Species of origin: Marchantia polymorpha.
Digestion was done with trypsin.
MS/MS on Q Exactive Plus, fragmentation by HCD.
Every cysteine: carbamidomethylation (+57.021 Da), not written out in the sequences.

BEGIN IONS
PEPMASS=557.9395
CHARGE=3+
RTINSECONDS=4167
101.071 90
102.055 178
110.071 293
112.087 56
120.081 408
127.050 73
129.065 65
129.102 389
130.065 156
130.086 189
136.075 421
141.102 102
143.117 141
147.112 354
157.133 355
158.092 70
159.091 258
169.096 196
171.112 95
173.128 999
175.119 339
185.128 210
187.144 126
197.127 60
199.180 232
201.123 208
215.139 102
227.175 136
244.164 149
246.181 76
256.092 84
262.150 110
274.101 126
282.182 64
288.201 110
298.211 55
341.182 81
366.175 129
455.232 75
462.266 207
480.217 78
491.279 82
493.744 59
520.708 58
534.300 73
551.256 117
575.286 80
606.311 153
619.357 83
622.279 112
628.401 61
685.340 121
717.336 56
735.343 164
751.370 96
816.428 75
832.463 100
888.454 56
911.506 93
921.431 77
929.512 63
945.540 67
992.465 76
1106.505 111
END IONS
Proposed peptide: SLDLHNAWEDSSAVK
ID confidence: 0.99
Alternative assignments: -
Modifications: none
Chemical formula: C72H110N20O26
Precursor error: +4.0 ppm
Matched intensity: 42%
Cleavages seen: 10 of 14
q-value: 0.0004
Measured neutral mass: 1670.797 Da
Peaks accounted for: 102.055 is imm(E) | 110.071 is imm(H) | 129.102 is y1-18 | 130.086 is y1-17 | 147.112 is y1 | 159.091 is imm(W) | 173.128 is a2 | 201.123 is b2 | 246.181 is y2 | 366.175 is int DLH | 480.217 is int DLHN | 491.279 is y5 | 606.311 is y6 | 622.279 is y11^2 | 717.336 is y7-18 | 735.343 is y7 | 751.370 is b7 | 921.431 is y8 | 992.465 is y9 | 1106.505 is y10